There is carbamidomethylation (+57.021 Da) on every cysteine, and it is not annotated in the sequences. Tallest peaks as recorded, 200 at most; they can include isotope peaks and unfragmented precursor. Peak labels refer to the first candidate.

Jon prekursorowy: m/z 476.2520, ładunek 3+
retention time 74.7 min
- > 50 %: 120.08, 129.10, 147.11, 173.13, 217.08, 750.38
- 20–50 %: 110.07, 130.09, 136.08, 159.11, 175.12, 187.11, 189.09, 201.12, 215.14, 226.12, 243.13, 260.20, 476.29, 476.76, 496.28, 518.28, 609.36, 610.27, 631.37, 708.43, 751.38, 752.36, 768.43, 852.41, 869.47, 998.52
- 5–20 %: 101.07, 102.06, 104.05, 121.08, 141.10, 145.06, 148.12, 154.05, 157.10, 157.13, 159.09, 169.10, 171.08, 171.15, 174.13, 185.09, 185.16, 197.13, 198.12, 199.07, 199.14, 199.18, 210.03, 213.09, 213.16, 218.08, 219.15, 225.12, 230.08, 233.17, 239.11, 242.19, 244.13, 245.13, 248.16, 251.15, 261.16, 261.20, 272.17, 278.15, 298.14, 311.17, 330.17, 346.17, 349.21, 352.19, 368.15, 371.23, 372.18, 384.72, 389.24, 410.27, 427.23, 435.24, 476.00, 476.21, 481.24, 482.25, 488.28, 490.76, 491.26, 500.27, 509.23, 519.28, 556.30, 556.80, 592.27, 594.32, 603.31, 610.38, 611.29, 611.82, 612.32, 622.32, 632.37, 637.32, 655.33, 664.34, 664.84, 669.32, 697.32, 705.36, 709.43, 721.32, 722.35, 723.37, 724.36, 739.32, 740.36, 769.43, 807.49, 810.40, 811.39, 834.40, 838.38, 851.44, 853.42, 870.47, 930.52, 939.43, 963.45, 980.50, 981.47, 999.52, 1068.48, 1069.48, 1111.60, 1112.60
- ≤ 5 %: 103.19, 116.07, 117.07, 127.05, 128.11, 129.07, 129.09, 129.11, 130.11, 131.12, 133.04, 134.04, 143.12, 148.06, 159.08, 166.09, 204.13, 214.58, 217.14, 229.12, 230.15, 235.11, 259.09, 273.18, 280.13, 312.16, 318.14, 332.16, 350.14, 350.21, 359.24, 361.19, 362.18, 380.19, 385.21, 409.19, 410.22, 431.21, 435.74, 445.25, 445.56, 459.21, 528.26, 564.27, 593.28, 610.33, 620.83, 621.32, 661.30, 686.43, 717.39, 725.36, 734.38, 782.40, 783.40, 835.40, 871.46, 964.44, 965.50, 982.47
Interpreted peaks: nothing assigned
Candidate peptides: unknown

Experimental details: Sample organism: Dreissena rostriformis bugensis. Quagga mussels (Dreissena bugensis) were exposed for nine days to microplastic particles of polyamide, polyethylene terephthalate, polystyrene or polylactic acid, or to ground mussel shell as a natural particle control. Behaviour, antioxidant enzyme activity and the digestive gland proteome were compared between exposure groups. Sample conditions: material: digestive gland. Proteolysis was carried out with trypsin. The instrument was Q Exactive HF-X.